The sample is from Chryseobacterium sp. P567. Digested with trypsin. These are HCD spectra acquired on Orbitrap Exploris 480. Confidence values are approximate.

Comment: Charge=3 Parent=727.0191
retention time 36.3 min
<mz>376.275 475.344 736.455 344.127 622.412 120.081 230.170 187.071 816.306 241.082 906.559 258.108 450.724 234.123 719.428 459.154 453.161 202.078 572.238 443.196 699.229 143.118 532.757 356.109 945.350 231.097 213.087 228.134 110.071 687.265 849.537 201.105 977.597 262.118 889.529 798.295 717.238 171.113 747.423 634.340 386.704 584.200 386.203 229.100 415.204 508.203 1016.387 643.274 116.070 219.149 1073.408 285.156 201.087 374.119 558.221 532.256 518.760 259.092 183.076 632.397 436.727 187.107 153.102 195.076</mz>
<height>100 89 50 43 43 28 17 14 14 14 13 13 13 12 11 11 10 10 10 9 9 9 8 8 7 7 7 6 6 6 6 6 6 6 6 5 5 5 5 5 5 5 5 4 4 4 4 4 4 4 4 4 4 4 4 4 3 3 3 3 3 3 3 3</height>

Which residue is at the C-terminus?
K (lysine).

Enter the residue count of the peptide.
18 residues.

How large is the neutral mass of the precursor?
Subtract 1.00728 from the m/z and multiply the result by 3: 2178.035 Da.

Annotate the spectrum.
376.275: y1 | 475.344: y2 | 736.455: y4 | 344.127: int(DPM) | 622.412: y3 | 120.081: immonium F | 230.170: tag ion | 187.071: int(GE) | 816.306: b7 | 241.082: b2-H2O | 906.559: y6 | 258.108: int(EAG) | 234.123: int(NF-CO) | 719.428: y4-NH3 | 459.154: int(DPMD) | 453.161: b4-H2O | 572.238: int(PMDVE) | 443.196: int(PMDV) | 699.229: b6-H2O | 143.118: int(GL-CO) | 356.109: b3-H2O | 945.350: b8 | 231.097: a2 | 213.087: int(DP) | 228.134: int(LN) | 849.537: y5 | 201.105: int(PM-CO) | 977.597: y7 | 262.118: int(NF) | 889.529: y6-NH3 | 798.295: b7-H2O | 717.238: b6 | 171.113: int(GL) | 584.200: b5-H2O | 229.100: int(PM) | 1016.387: b9 | 643.274: int(PMDVEA) | 1073.408: b10 | 285.156: int(GLN) | 201.087: int(EA) | 374.119: b3 | 259.092: b2 | 183.076: int(EA-H2O)

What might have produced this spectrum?
EEDPMDVEAGEAGLNFVK(tmt) (prob. 0.99)

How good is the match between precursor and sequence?
Computed m/z 727.0191, giving +0.1 ppm error.

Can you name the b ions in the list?
b2, b3, b6, b7, b8, b9 and b10.